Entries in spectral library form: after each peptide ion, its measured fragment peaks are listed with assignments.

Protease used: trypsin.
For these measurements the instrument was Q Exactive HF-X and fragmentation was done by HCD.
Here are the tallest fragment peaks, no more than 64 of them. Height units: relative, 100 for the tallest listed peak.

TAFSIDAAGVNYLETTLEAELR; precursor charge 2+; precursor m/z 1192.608
• (104.055,10)
• (120.083,29) = immonium F
• (129.105,9)
• (173.094,22) = b2
• (175.121,19) = y1
• (215.106,8)
• (215.142,10) = int. TL
• (235.111,13) = int. FS
• (274.190,7)
• (288.207,24) = y2
• (300.939,13)
• (320.165,20) = b3
• (330.186,9)
• (337.192,10)
• (346.147,16)
• (355.201,13)
• (382.216,7)
• (389.187,45) = b4-18
• (407.197,23) = b4
• (417.255,15) = y3
• (440.219,11)
• (463.225,18) = int. FSID
• (484.262,7)
• (488.290,31) = y4
• (492.287,8)
• (502.272,20) = b5-18
• (523.260,18)
• (534.272,11)
• (541.268,15)
• (581.352,7)
• (594.294,18)
• (612.310,11)
• (617.329,28) = y5
• (635.312,14) = b6
• (646.290,7)
• (663.319,15)
• (670.334,8)
• (688.341,20) = b7-18
• (706.354,8) = b7
• (730.422,15) = y6
• (759.378,17) = b8-18
• (762.391,11)
• (777.385,11) = b8
• (816.399,16) = b9-18
• (831.468,21) = y7
• (834.426,9)
• (850.426,8)
• (875.476,11)
• (915.479,9) = b10-18
• (932.517,36) = y8
• (1004.528,16)
• (1061.561,41) = y9
• (1117.608,13)
• (1174.649,43) = y10
• (1210.600,8) = b12
• (1337.712,32) = y11
• (1434.725,7) = y12-17
• (1451.758,100) = y12
• (1550.826,23) = y13
• (1607.850,94) = y14
• (1678.889,42) = y15
• (1749.929,18) = y16
• (1864.965,26) = y17
• (1865.935,17)
Posterior probability: 90%

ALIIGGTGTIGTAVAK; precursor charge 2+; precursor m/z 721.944
• (101.073,4)
• (114.728,4)
• (120.083,7)
• (129.104,11) = y1-18
• (130.088,5) = y1-17
• (136.078,13)
• (144.068,5)
• (147.115,15) = y1
• (157.136,22) = a2
• (171.115,5) = int. IG
• (173.131,14)
• (185.131,81) = b2
• (187.073,4)
• (189.090,14)
• (199.074,15)
• (199.183,30) = int. LI-28
• (201.126,8) = y2-17
• (217.085,21)
• (218.153,11) = y2
• (227.179,12) = int. LI
• (231.101,4)
• (235.112,5)
• (242.153,8) = int. AVA
• (253.194,17)
• (270.148,7)
• (294.185,11)
• (298.145,17)
• (298.217,90) = b3
• (300.945,4)
• (317.222,5) = y3
• (326.176,5)
• (327.243,5)
• (355.239,13)
• (383.307,4) = a4
• (388.261,8) = y4
• (407.270,7)
• (411.302,6) = b4
• (412.263,4)
• (469.247,4)
• (489.311,4) = y5
• (536.321,4)
• (546.332,21) = y6
• (564.331,8) = y13-18^2
• (573.339,4) = y13^2
• (582.335,5)
• (659.421,8) = y7
• (698.357,6)
• (699.380,9)
• (760.465,6) = y8
• (797.426,6)
• (814.409,8)
• (817.488,21) = y9
• (868.405,4)
• (918.538,12) = y10
• (943.451,13)
• (975.559,28) = y11
• (1014.573,14) = y12-18
• (1032.583,100) = y12
• (1072.500,7)
• (1127.655,6) = y13-18
• (1129.519,45)
• (1145.668,41) = y13
• (1228.591,7)
• (1258.733,4)
Posterior probability: 99%

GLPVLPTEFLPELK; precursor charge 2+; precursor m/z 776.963
• (101.073,9)
• (104.055,16)
• (120.083,21) = immonium F
• (129.104,19) = y1-18
• (133.088,24)
• (136.078,41)
• (143.120,12) = a2
• (147.115,17) = y1
• (169.136,42)
• (187.147,15)
• (197.131,69)
• (199.184,14)
• (205.100,9)
• (211.147,12)
• (213.090,20)
• (214.121,25)
• (215.142,12)
• (222.097,24)
• (233.132,11)
• (235.147,43)
• (245.135,12)
• (260.201,9) = y2
• (263.143,21)
• (267.120,96)
• (268.170,20) = b3
• (295.115,16)
• (300.918,29)
• (300.961,15)
• (304.170,16)
• (310.217,32) = int. LPV
• (312.160,25)
• (327.207,14)
• (367.239,33) = b4
• (374.245,10)
• (425.246,12)
• (438.242,10)
• (452.329,12) = a5
• (480.322,13) = b5
• (486.297,37) = y4
• (531.259,11)
• (539.287,10)
• (588.315,10) = int. PTEFL
• (593.847,13) = y10^2
• (636.326,10)
• (652.358,20)
• (691.906,16) = y12^2
• (749.436,13)
• (764.395,9)
• (781.419,12)
• (822.944,10)
• (880.490,11)
• (894.623,21)
• (911.460,42)
• (944.486,14)
• (978.031,36)
• (978.523,49)
• (1001.535,10)
• (1024.548,37)
• (1073.604,100) = y9
• (1174.647,9)
• (1186.685,20) = y10
• (1252.644,13)
• (1497.867,13)
• (1498.852,12)
Posterior probability: 99%

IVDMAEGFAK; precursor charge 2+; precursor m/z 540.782
• (101.073,2)
• (110.073,4)
• (120.083,12) = immonium F
• (129.068,3)
• (129.104,10) = y1-18
• (130.088,5) = y1-17
• (136.078,6)
• (143.120,5)
• (147.115,9) = y1
• (171.115,2)
• (171.152,3)
• (175.122,10)
• (183.152,12)
• (185.167,48) = a2
• (187.074,6)
• (199.148,3)
• (201.126,3) = y2-17
• (211.147,18)
• (213.163,16) = b2
• (218.153,12) = y2
• (229.121,4)
• (233.169,4)
• (247.077,2)
• (254.154,2)
• (272.164,4)
• (282.122,4)
• (286.145,3)
• (300.160,40)
• (300.931,3)
• (308.201,4)
• (310.180,3) = b3-18
• (318.117,2) = int. DMA
• (328.192,10) = b3
• (329.186,4)
• (330.208,7)
• (347.197,3)
• (351.220,3)
• (352.203,2)
• (353.223,5)
• (354.210,2)
• (365.223,2) = y3
• (369.229,100)
• (395.211,3)
• (399.230,14)
• (421.284,3)
• (422.246,8) = y4
• (427.261,37)
• (446.267,4)
• (484.256,5)
• (498.300,3)
• (504.185,2)
• (523.247,3)
• (551.289,5) = y5
• (583.328,14)
• (622.330,7) = y6
• (682.399,37)
• (726.377,3)
• (753.371,8) = y7
• (781.468,11)
• (797.411,5)
• (819.399,2)
• (868.398,36) = y8
• (967.474,10) = y9
• (984.486,4)
Posterior probability: 99%

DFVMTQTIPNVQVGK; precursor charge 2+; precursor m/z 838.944
• (110.073,5)
• (120.083,5) = immonium F
• (129.104,9) = y1-18
• (147.115,7) = y1
• (169.064,4)
• (169.100,5)
• (186.090,39)
• (186.126,7) = y2-18
• (204.137,28) = y2
• (212.106,6) = int. PN
• (228.138,12) = int. VQ
• (230.117,5) = int. TQ
• (233.099,5) = int. MT
• (235.111,23) = a2
• (263.106,61) = b2
• (276.171,5)
• (285.160,24)
• (300.158,4)
• (300.943,4)
• (303.207,8) = y3
• (311.176,8) = int. PNV
• (313.155,6)
• (315.171,7)
• (333.181,9)
• (341.223,6)
• (356.198,7)
• (361.160,4) = int. MTQ
• (362.176,51) = b3
• (414.241,4) = y4-17
• (431.269,11) = y4
• (432.253,6)
• (439.236,12) = int. PNVQ
• (444.196,6)
• (446.245,5)
• (485.242,6)
• (493.215,6) = b4
• (530.336,4) = y5
• (538.307,12) = int. PNVQV
• (557.280,4)
• (558.301,5)
• (576.249,5)
• (594.266,6) = b5
• (603.318,16)
• (714.876,5)
• (716.405,12)
• (724.415,4) = y7-17
• (741.437,100) = y7
• (805.365,9) = b7-18
• (821.410,8)
• (854.520,15) = y8
• (944.538,6)
• (955.570,22) = y9
• (959.486,4)
• (1016.524,8)
• (1056.491,4)
• (1066.608,8) = y10-17
• (1083.629,8) = y10
• (1091.572,7)
• (1092.577,8)
• (1184.679,17) = y11
• (1191.646,8)
• (1315.721,11) = y12
• (1320.686,7)
• (1391.725,7)
Posterior probability: 90%